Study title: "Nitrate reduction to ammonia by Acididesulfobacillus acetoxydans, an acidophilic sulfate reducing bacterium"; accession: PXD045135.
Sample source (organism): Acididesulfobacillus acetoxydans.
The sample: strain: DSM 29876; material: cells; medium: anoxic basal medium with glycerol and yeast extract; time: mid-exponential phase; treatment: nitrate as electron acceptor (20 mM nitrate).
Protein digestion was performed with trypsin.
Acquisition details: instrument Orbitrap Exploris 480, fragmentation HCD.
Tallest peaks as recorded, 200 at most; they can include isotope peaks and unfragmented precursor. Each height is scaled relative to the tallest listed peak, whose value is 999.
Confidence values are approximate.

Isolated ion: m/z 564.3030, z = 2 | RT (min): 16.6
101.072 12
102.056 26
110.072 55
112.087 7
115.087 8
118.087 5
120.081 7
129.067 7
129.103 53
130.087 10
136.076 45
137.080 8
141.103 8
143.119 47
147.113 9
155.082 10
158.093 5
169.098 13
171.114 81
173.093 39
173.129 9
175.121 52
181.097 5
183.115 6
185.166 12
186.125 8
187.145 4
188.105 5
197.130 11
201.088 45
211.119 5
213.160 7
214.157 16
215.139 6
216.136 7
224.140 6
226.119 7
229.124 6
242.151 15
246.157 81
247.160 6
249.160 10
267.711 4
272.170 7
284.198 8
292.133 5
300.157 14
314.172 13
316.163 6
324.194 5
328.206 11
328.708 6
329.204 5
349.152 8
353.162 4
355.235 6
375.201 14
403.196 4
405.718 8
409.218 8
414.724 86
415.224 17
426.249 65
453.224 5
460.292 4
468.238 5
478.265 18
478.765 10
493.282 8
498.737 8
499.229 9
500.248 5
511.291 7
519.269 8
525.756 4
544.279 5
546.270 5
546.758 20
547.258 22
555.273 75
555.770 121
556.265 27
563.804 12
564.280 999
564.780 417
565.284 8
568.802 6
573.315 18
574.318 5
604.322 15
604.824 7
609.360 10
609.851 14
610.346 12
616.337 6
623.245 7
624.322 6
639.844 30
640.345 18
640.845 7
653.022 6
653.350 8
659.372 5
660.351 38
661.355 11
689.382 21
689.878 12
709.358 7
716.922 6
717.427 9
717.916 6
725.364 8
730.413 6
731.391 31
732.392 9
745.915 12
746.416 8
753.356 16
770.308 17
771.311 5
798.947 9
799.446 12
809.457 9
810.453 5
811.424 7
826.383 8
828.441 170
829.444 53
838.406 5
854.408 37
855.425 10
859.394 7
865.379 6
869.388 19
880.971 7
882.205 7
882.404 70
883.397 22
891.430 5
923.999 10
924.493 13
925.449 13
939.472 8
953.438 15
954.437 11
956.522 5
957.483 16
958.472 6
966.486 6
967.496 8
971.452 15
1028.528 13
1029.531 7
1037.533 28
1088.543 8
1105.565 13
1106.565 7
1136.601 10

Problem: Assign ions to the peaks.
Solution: 175.121 -> y1, 272.170 -> y2, 426.249 -> y4, 573.315 -> y5, 660.351 -> y6, 731.391 -> y7, 828.441 -> y8, 414.724 -> y8^2, 957.483 -> y9, 1028.528 -> y10, 171.114 -> b2, 300.157 -> b3, 158.093 -> y1-17, 409.218 -> y4-17, 405.718 -> y8-18^2, 939.472 -> y9-18, 838.406 -> b9-18, 143.119 -> a2, 102.056 -> immonium E, 112.087 -> immonium R-17, 120.081 -> immonium F, 415.224 -> y8^2 M+1, 574.318 -> y5 M+1, 661.355 -> y6 M+1, 732.392 -> y7 M+1, 829.444 -> y8 M+1, 1029.531 -> y10 M+1

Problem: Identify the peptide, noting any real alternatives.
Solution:
#1 VAEPASFPGPR 99%
Probably mixed in: AELVAAVAEKTDMSKK/3 at m/z 564.31, with 147.113 -> y1, 201.088 -> b2, 314.172 -> b3, 493.282 -> y4, 709.358 -> y6, 1037.533 -> y9, 1136.601 -> y10